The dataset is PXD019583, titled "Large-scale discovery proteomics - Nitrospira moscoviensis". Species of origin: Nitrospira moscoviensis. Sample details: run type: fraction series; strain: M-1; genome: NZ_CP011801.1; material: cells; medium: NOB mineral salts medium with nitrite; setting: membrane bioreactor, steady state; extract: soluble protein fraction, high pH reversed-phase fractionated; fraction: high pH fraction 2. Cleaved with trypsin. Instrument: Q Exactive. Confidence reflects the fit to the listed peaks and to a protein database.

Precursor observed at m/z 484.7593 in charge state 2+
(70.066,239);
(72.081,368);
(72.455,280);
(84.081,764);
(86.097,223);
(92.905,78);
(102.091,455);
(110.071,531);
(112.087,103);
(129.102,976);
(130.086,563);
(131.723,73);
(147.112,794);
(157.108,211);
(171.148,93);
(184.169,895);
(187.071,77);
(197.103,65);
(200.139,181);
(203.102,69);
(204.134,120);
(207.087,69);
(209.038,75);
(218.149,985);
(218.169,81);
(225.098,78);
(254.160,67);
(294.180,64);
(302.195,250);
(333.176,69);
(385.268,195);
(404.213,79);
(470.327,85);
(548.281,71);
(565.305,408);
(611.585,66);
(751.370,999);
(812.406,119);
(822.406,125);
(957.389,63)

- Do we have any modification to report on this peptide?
  None.

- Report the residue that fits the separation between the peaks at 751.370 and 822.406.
  The interval measures 71.036 and matches alanine (A), residue mass 71.037.

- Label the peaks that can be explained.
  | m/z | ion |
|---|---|
| 70.066 | Imm-P |
| 72.081 | Imm-V |
| 84.081 | Imm-K-NH3 |
| 112.087 | Imm-R-NH3 |
| 129.102 | y1-H2O+ |
| 130.086 | y1-NH3+ |
| 147.112 | y1+ |
| 187.071 | int. DA |
| 200.139 | y2-H2O+ |
| 218.149 | y2+ |
| 254.160 | b2+ |
| 294.180 | int. PPV |
| 333.176 | y3+ |
| 404.213 | y4+ |
| 548.281 | b5-NH3+ |
| 565.305 | b5+ |
| 751.370 | b7+ |
| 812.406 | y8+ |
| 822.406 | b8+ |

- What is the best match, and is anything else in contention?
  RPPVDADAK
Probability: 0.99

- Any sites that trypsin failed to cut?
  No missed cleavages.

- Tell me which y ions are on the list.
  y1, y2, y3, y4 and y8.

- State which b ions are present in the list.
  b2, b5, b7 and b8.